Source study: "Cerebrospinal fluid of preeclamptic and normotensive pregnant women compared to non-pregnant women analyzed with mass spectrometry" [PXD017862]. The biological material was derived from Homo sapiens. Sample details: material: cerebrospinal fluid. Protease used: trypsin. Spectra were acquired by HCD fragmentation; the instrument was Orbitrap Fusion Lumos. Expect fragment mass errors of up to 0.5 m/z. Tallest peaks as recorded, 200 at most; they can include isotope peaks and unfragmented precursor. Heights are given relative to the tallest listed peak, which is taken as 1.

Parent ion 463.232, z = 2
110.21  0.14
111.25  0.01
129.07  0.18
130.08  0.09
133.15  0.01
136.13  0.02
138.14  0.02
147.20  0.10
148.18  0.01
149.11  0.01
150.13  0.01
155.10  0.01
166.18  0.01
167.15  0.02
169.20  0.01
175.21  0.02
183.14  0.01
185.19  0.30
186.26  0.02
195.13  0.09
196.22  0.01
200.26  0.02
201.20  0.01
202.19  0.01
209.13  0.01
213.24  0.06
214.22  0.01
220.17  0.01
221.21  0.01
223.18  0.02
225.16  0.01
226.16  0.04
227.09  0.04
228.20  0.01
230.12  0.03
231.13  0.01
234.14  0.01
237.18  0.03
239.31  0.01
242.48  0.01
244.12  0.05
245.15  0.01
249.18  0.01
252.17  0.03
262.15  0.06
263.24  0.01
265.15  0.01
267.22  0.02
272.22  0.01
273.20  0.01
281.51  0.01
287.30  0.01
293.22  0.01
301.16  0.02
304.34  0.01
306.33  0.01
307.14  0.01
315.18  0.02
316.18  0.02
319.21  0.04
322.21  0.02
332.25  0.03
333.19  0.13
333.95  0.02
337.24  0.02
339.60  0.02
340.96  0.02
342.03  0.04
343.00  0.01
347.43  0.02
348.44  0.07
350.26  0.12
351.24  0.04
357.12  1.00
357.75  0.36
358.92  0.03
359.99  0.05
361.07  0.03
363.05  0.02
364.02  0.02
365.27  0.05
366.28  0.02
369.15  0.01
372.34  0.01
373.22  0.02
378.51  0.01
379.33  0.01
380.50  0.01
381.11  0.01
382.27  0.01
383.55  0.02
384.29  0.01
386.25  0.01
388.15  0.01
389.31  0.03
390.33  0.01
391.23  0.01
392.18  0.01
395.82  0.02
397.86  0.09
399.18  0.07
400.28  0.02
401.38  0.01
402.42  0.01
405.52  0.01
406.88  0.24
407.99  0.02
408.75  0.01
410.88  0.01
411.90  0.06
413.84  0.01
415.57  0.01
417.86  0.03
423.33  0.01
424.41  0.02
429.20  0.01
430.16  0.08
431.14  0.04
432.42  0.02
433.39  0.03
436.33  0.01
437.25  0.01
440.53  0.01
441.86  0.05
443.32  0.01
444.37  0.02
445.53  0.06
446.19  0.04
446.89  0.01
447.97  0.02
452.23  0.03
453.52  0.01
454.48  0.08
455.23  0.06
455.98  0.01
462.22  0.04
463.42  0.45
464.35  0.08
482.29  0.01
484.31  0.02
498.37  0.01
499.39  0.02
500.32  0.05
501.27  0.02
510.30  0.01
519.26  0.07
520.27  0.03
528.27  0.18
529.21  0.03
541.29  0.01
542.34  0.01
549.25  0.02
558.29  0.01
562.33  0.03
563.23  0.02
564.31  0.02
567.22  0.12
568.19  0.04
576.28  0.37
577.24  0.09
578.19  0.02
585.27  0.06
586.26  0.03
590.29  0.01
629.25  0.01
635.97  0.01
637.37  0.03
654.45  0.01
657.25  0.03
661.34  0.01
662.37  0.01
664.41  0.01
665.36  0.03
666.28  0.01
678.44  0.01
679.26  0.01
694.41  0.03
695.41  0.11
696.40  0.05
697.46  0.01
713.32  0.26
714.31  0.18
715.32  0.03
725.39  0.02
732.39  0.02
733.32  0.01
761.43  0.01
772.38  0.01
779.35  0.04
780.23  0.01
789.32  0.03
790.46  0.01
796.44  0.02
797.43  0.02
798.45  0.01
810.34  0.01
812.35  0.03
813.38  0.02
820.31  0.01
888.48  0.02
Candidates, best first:
- LVHGGPCDK, probability 99%
Modifications: none
Theoretical neutral mass: 924.4487 Da
Explained intensity: 43%
Bond coverage: 7 of 8
Measured neutral mass: 924.449 Da
Fragment assignments:
| m/z | ion |
|---|---|
| 110.21 | imm. H |
| 129.07 | y1-18 |
| 147.20 | y1 |
| 185.19 | a2 |
| 195.13 | b2-18 |
| 213.24 | b2 |
| 244.12 | y2-18 |
| 262.15 | y2 |
| 322.21 | a3 |
| 332.25 | b3-18 |
| 350.26 | b3 |
| 351.24 | b3 M+1 |
| 357.12 | y7^2+ |
| 365.27 | y3 |
| 366.28 | y3 M+1 |
| 389.31 | b4-18 |
| 397.86 | y8-18^2+ |
| 406.88 | y8^2+ |
| 446.19 | b5-18 |
| 519.26 | y5 |
| 520.27 | y5 M+1 |
| 576.28 | y6 |
| 577.24 | y6 M+1 |
| 695.41 | y7-18 |
| 713.32 | y7 |
| 779.35 | b8 |
| 780.23 | b8 M+1 |
| 812.35 | y8 |